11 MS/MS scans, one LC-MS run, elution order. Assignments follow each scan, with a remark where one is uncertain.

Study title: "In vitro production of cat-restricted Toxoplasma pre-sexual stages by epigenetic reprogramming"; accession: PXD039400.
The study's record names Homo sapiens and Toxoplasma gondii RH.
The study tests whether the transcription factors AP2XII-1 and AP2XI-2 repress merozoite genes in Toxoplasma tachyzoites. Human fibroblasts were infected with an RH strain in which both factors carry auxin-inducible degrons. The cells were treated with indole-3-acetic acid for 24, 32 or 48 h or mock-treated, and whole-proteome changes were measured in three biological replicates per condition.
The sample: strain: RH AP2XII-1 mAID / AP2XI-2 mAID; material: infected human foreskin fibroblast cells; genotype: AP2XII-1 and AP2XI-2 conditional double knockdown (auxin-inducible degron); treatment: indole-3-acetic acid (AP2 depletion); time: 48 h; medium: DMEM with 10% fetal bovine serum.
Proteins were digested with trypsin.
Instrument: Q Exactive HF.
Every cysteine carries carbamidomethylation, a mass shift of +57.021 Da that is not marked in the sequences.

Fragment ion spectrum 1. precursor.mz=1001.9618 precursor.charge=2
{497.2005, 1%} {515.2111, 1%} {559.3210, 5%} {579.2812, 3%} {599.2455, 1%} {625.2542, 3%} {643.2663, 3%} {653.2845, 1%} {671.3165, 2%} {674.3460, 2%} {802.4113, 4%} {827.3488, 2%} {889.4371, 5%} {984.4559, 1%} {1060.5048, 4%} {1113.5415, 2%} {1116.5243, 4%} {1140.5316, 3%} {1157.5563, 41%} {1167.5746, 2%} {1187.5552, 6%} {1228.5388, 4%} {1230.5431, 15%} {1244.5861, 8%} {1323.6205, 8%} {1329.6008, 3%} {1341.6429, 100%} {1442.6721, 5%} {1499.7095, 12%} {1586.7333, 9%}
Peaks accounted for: nothing assigned
Leading candidate: none found

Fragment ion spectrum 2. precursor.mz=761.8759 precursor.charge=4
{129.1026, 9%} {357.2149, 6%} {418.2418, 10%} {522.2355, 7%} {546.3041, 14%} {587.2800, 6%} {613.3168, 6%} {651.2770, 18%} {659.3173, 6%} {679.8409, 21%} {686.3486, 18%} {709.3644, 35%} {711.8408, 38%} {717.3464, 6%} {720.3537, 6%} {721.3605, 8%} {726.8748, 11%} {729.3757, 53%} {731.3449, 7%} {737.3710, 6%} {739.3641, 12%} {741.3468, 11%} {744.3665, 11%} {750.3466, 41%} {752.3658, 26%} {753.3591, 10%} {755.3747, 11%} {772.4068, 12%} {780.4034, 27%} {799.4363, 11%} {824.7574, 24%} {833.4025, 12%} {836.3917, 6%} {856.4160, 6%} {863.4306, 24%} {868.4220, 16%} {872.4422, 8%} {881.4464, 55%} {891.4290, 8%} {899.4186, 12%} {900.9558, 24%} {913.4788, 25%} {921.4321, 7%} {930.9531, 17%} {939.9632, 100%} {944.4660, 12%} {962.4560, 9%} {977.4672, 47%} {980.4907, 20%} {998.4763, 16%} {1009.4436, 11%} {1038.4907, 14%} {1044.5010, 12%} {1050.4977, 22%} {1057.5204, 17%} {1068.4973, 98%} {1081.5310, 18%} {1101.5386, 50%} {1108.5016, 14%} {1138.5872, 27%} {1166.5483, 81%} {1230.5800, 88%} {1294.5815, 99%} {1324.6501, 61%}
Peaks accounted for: nothing assigned
Leading candidate: no reliable match
A peptide near this m/z would explain some peaks: VKEGMNIVEAM(ox)ER, charge 2, m/z 761.38; its peaks: 357.2149 b3+; 522.2355 y4+; 651.2770 y5+; 659.3173 b6+; 750.3466 y6+; 772.4068 b7+; 863.4306 y7+; 977.4672 y8+; 1294.5815 y11+

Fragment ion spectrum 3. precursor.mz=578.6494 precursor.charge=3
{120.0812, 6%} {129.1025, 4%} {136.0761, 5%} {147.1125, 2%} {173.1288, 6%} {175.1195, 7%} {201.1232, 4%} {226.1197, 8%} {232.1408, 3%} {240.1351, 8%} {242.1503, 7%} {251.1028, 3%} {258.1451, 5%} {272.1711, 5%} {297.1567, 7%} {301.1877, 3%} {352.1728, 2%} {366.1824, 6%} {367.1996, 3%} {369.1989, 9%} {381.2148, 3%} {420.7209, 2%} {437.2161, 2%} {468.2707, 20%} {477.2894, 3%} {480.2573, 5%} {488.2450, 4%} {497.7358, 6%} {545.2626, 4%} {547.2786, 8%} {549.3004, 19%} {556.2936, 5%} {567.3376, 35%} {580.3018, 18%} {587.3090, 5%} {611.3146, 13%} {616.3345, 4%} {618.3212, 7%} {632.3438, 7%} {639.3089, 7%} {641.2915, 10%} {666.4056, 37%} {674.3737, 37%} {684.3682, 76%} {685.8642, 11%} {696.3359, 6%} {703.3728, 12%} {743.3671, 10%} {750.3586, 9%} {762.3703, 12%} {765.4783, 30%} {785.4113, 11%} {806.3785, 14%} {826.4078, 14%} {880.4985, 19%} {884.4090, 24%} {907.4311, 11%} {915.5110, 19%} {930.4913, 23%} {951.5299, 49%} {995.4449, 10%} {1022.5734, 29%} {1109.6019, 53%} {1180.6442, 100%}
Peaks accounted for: nothing assigned
Leading candidate: unknown

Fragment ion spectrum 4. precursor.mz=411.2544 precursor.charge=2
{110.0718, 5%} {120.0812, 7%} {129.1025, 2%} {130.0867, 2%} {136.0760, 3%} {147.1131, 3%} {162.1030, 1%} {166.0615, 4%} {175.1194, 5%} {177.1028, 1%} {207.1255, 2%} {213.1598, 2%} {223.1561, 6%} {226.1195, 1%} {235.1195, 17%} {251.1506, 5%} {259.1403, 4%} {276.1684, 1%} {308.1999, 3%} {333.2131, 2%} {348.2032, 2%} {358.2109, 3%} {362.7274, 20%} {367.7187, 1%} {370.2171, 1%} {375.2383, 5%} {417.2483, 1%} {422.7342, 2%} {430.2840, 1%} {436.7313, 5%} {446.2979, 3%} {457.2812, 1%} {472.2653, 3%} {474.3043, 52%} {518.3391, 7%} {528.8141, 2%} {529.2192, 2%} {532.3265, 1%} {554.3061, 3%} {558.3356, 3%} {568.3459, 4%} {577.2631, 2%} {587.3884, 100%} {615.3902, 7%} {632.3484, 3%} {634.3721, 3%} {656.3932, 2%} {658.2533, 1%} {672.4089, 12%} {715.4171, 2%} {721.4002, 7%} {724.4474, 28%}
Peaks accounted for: nothing assigned
Leading candidate: unassigned

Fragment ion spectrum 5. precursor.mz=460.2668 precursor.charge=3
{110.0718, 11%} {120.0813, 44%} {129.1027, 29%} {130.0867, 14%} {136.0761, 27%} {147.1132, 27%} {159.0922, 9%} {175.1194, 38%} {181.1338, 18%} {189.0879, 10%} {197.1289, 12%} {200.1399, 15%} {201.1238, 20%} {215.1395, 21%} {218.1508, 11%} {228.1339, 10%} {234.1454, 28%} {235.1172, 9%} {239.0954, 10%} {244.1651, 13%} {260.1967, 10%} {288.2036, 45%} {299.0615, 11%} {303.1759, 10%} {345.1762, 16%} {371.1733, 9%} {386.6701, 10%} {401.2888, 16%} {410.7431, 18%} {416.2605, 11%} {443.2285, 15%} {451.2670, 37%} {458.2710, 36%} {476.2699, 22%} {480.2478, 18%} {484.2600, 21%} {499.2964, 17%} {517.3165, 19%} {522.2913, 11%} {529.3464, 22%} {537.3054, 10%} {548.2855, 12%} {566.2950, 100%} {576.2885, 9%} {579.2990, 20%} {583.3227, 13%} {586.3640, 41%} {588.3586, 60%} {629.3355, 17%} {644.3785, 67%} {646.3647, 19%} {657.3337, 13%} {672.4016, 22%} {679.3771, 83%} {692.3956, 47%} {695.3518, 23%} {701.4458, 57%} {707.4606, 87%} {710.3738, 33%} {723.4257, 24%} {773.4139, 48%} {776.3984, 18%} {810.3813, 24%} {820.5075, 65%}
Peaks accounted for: nothing assigned
Leading candidate: not identified

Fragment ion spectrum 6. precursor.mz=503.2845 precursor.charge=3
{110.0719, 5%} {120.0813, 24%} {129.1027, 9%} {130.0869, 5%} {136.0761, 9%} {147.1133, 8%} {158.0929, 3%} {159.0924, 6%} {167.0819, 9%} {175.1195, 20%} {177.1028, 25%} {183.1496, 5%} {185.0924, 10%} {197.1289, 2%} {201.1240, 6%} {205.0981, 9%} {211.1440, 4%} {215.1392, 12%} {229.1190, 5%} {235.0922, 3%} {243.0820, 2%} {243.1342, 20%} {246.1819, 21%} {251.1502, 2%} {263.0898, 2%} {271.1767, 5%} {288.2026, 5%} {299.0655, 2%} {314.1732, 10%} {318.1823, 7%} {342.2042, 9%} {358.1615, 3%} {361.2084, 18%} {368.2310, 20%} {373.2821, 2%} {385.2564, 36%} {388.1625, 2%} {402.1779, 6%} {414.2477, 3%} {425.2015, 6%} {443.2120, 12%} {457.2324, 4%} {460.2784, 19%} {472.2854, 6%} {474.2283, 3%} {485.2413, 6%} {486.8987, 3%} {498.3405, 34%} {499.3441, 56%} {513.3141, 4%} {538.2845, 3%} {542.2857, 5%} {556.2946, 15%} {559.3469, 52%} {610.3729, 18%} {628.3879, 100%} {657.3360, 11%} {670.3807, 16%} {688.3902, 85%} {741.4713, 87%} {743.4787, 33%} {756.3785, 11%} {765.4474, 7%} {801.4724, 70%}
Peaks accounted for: nothing assigned
Leading candidate: no confident match
A peptide near this m/z would explain some peaks: GFLEVVDVK, charge 2, m/z 503.28; its peaks: 147.1133 y1+; 205.0981 b2+; 246.1819 y2+; 318.1823 b3+; 361.2084 y3+; 460.2784 y4+; 559.3469 y5+; 688.3902 y6+; 801.4724 y7+

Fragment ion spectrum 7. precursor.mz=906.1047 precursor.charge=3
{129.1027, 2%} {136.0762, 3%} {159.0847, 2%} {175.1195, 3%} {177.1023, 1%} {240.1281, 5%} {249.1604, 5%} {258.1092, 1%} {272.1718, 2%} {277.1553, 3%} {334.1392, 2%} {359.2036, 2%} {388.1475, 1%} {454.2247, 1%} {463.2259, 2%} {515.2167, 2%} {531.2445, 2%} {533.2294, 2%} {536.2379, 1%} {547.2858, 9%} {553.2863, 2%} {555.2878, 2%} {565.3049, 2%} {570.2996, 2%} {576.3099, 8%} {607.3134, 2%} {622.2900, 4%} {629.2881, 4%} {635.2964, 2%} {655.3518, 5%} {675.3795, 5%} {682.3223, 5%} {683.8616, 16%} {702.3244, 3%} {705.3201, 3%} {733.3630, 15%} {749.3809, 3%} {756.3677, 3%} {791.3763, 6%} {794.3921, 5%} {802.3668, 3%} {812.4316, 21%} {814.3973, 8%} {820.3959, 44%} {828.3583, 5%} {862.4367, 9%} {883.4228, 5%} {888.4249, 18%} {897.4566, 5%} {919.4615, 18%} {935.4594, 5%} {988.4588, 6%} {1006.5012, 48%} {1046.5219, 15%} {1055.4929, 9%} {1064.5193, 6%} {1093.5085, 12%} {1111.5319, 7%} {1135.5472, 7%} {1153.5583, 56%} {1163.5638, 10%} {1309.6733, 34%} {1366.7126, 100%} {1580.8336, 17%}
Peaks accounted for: 175.1195 y1+ +R; 576.3099 y5+; 675.3795 y6+ +V; 812.4316 y7+ +H; 1309.6733 y12+; 655.3518 y12++; 1366.7126 y13+ +G; 683.8616 y13++; 1580.8336 y15+ +TI; 334.1392 b3+ +GFE; 533.2294 b5+ +QA; 547.2858 y10-H2O++; 515.2167 b5-H2O+; 177.1023 a2+; 258.1092 internal AGE
Leading candidate: GFEQACSAGEVTIGPTGEIHVSSNLR - 0.90
Probable co-eluting peptide: GTVTEDEKQALSGNEFSVSWSTSPR, charge 3, m/z 904.77; its peaks: 272.1718 y2+; 359.2036 y3+; 733.3630 y6+; 820.3959 y7+; 919.4615 y8+; 988.4588 b9+; 1006.5012 y9+; 1153.5583 y10+

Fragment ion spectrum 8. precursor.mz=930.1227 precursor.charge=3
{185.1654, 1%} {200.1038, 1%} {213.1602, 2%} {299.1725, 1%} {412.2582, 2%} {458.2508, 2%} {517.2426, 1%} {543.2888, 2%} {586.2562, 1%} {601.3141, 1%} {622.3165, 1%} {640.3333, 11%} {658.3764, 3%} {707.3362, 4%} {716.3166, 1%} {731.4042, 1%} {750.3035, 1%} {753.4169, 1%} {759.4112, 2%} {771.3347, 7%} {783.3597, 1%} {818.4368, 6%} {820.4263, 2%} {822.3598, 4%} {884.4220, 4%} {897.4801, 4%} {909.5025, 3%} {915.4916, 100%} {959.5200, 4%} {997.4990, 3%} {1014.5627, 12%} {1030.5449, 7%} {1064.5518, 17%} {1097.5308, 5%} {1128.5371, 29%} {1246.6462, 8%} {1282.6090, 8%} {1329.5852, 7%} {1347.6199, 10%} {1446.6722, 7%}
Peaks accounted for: 731.4042 y7+; 818.4368 y8+ +S; 915.4916 y9+ +P; 458.2508 y9++; 1014.5627 y10+ +V; 716.3166 b13++; 897.4801 y9-H2O+; 822.3598 b15-H2O++; 185.1654 internal LV-CO; 213.1602 internal LV
Leading candidate: GNTCNDEADKVNLTELVPSASLVEGR - 0.60

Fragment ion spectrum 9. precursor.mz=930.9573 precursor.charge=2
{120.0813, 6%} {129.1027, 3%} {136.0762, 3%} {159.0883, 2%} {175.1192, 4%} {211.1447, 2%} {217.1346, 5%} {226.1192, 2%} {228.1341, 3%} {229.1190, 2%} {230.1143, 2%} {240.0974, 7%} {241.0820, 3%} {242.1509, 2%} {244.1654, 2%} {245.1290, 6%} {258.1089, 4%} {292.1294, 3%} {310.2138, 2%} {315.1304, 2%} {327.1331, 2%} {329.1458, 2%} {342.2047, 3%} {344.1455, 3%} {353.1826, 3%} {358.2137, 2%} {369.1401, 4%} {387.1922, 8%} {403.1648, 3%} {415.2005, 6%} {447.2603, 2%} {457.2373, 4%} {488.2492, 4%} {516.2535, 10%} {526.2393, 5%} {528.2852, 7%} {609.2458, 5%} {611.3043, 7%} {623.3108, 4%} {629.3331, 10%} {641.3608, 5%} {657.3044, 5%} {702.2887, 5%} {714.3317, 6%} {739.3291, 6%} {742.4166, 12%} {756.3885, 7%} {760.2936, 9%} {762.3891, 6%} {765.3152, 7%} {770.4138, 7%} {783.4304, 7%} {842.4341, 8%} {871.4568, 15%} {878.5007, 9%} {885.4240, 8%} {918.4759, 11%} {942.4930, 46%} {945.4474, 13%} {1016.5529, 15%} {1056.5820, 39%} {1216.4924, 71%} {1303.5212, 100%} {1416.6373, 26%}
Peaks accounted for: nothing assigned
Leading candidate: unknown

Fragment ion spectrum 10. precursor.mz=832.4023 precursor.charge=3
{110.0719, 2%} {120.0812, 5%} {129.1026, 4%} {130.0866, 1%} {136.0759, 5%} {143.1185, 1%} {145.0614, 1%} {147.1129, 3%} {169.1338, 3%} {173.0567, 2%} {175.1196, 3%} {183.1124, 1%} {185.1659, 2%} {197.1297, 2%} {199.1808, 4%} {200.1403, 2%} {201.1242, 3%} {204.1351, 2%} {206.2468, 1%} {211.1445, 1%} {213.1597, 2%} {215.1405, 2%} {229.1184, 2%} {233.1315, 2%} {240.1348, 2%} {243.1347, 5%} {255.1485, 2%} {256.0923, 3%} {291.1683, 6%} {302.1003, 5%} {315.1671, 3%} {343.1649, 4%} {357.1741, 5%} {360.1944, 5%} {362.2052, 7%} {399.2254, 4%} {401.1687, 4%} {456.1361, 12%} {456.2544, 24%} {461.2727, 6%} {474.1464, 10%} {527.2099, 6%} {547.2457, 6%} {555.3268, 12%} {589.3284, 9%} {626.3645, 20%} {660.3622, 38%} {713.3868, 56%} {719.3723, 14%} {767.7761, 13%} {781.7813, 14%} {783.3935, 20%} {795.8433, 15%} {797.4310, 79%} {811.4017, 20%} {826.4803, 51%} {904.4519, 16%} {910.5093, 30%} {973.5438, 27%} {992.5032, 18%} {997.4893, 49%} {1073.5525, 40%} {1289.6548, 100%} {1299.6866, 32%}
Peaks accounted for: nothing assigned
Leading candidate: unknown

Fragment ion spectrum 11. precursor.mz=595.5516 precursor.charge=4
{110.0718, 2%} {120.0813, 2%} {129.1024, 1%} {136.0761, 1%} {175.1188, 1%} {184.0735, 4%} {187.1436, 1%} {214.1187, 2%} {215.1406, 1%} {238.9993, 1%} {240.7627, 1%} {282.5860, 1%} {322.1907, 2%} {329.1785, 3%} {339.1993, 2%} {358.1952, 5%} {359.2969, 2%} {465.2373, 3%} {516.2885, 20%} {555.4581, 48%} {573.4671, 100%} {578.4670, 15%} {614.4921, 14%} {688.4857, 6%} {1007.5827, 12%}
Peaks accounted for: nothing assigned
Leading candidate: unidentified